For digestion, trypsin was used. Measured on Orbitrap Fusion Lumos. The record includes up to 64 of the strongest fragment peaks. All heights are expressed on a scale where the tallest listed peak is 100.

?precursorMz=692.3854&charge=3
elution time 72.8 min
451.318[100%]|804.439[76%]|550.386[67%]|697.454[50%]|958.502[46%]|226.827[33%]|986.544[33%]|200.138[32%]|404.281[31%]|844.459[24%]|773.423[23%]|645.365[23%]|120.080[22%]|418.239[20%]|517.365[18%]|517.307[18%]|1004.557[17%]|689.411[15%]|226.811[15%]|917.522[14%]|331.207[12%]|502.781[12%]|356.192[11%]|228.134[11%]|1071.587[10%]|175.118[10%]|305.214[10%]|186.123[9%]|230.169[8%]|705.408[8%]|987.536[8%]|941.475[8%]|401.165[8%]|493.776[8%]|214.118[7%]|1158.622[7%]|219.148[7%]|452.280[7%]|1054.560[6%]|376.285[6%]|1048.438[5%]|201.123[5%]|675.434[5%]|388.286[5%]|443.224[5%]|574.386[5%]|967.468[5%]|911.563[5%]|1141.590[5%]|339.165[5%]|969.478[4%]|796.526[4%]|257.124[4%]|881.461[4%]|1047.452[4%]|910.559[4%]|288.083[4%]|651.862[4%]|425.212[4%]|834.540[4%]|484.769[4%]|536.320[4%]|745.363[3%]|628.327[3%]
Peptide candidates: {"[+304.2071]-VLGDDLSLNAQQVSGVR": "firm, 99%"}
Molecular formula: C82[13C]7H152N24[15N]2O30 | Theoretical neutral mass: 2074.1343 Da | Precursor mass error: +0.0 ppm | Share of listed intensity explained: 54% | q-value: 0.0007 | Observed mass: 2074.134 Da
Peak annotations: {"b5": 804.439, "y9": 958.502, "b7-H2O": 986.544, "internal LN-CO": 200.138, "b1": 404.281, "y8": 844.459, "y7": 773.423, "y6": 645.365, "y4": 418.239, "b2": 517.365, "y5": 517.307, "b7": 1004.557, "b4": 689.411, "b6": 917.522, "y3": 331.207, "internal QQV": 356.192, "internal LN": 228.134, "y10": 1071.587, "y1": 175.118, "intact tag": 305.214, "y9-NH3": 941.475, "internal LGDD": 401.165, "y11": 1158.622, "y10-NH3": 1054.560, "a1": 376.285, "internal LS": 201.123, "internal QQVS": 443.224, "b3": 574.386, "y11-NH3": 1141.590, "internal QQ": 257.124, "internal GDD": 288.083}